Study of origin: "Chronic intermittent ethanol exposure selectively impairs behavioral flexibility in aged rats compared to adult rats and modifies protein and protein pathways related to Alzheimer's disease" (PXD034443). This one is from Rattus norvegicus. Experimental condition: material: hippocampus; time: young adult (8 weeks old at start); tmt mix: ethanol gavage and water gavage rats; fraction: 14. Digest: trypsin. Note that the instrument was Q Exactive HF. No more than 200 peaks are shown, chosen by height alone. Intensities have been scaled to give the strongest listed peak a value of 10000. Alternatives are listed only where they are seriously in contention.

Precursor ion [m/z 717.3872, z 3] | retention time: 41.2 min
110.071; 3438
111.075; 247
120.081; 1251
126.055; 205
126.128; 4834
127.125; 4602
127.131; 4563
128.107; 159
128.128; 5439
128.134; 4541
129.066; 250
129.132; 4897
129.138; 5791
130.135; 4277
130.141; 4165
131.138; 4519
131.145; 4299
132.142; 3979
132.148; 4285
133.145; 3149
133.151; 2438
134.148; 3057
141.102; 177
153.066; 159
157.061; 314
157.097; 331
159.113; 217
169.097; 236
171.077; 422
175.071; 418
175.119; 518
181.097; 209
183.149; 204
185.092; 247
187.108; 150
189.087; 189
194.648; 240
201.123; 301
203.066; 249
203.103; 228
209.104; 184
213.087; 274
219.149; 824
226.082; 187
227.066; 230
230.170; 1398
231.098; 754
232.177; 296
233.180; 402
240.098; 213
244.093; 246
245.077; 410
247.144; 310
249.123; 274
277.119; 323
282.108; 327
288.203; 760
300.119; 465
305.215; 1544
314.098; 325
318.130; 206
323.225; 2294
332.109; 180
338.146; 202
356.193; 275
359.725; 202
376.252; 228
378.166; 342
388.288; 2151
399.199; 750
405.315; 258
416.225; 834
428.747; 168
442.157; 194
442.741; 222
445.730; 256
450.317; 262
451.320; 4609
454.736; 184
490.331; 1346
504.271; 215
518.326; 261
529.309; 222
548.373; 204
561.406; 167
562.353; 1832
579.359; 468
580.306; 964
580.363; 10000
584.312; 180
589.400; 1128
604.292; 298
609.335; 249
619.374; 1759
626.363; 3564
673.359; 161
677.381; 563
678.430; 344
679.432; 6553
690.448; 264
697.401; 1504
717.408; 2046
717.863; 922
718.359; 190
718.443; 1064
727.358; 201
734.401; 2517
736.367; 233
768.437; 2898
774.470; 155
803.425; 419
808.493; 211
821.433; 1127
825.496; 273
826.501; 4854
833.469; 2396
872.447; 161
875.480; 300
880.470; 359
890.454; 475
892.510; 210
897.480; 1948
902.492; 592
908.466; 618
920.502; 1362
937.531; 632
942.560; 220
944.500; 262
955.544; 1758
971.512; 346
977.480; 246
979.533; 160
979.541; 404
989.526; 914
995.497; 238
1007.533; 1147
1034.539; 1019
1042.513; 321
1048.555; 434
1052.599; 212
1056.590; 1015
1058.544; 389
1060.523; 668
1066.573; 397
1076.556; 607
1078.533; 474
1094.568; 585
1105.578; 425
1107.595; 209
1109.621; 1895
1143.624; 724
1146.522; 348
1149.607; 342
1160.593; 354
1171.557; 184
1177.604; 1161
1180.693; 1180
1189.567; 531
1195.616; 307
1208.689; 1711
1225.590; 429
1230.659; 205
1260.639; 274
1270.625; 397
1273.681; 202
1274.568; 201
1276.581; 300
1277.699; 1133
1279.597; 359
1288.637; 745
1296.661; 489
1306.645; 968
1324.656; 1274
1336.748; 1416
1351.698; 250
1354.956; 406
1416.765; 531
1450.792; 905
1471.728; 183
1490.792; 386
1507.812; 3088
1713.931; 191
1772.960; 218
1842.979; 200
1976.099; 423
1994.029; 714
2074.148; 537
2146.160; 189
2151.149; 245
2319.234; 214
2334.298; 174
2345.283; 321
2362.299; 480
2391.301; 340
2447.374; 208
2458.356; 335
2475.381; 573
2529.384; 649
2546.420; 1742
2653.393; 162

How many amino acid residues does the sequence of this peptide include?
A total of 14 residues.

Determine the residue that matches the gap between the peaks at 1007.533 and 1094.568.
The spacing comes out at 87.035. That corresponds to serine (S), residue mass 87.032.

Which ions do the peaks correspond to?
[(451.320, "y1"), (580.363, "y2"), (679.432, "y3"), (826.501, "y4"), (955.544, "y5"), (1056.590, "y6"), (1143.624, "y7"), (1230.659, "y8"), (157.097, "b2"), (589.400, "b3"), (359.725, "b4(2+)"), (833.469, "b5"), (920.502, "b6"), (1007.533, "b7"), (504.271, "b7(2+)"), (1094.568, "b8"), (1195.616, "b9"), (1324.656, "b10"), (1471.728, "b11"), (736.367, "b11(2+)"), (562.353, "y2-18"), (808.493, "y4-18"), (937.531, "y5-18"), (902.492, "b6-18"), (989.526, "b7-18"), (1076.556, "b8-18"), (1177.604, "b9-18"), (1306.645, "b10-18"), (727.358, "b11-18(2+)"), (561.406, "a3"), (892.510, "a6"), (979.541, "a7"), (1066.573, "a8"), (1296.661, "a10"), (157.061, "SS-18 internal"), (171.077, "ST-18 internal"), (175.071, "SS internal"), (189.087, "ST internal"), (203.066, "DS internal"), (203.103, "TE-28 internal"), (213.087, "TE-18 internal"), (219.149, "FV-28 internal"), (227.066, "ED-18 internal"), (231.098, "TE internal"), (245.077, "ED internal"), (247.144, "FV internal"), (249.123, "EF-28 internal"), (277.119, "EF internal"), (300.119, "STE-18 internal"), (314.098, "EDS-18 internal"), (318.130, "STE internal"), (332.109, "EDS internal"), (378.166, "TEF internal"), (490.331, "GK(tmtpro) internal"), (619.374, "GK(tmtpro)E internal"), (677.381, "K(tmtpro)ED internal"), (734.401, "GK(tmtpro)ED internal"), (120.081, "immonium F"), (305.215, "whole tag"), (126.128, "reporter ion"), (127.125, "reporter ion"), (127.131, "reporter ion"), (128.128, "reporter ion"), (128.134, "reporter ion"), (129.132, "reporter ion"), (129.138, "reporter ion"), (130.135, "reporter ion"), (130.141, "reporter ion"), (131.138, "reporter ion"), (131.145, "reporter ion"), (132.142, "reporter ion"), (132.148, "reporter ion"), (133.145, "reporter ion"), (133.151, "reporter ion"), (134.148, "reporter ion")]

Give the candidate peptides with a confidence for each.
VGK(tmtpro)EDSSSTEFVEK(tmtpro)
ID confidence: 0.99